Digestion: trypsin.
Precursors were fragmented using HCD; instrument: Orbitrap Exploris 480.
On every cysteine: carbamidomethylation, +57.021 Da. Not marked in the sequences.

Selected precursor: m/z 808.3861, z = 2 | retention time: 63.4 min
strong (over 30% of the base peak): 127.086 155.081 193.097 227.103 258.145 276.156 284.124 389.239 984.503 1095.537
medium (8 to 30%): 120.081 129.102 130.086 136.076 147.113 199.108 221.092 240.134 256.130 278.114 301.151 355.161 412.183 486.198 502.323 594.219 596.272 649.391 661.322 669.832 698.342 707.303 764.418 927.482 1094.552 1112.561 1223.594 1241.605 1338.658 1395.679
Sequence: GYGPEQGYDFLIEK - 0.99
Elemental formula: C75H106N16O24
Monoisotopic mass: 1614.7566 Da
Error: +0.7 ppm
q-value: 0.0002
Observed mass: 1614.758 Da
Stretches of unproven order: G1-Y2
Peak identities:
147.11 y1+
276.16 y2+
389.24 y3+
502.32 y4+
649.39 y5+
764.42 y6+
927.48 y7+
984.50 y8+
1112.56 y9+
1241.61 y10+
1338.66 y11+
669.83 y11++
1395.68 y12+
698.34 y12++
221.09 b2+
278.11 b3+
129.10 y1-H2O+
130.09 y1-NH3+
258.15 y2-H2O+
1094.55 y9-H2O+
1095.54 y9-NH3+
1223.59 y10-H2O+
661.32 y11-NH3++
486.20 b5-H2O+
193.10 a2+
127.09 int GP-CO
155.08 int GP
199.11 int PE-CO
227.10 int PE
284.12 int GPE
355.16 int PEQ
412.18 int GPEQ
120.08 immonium F
136.08 immonium Y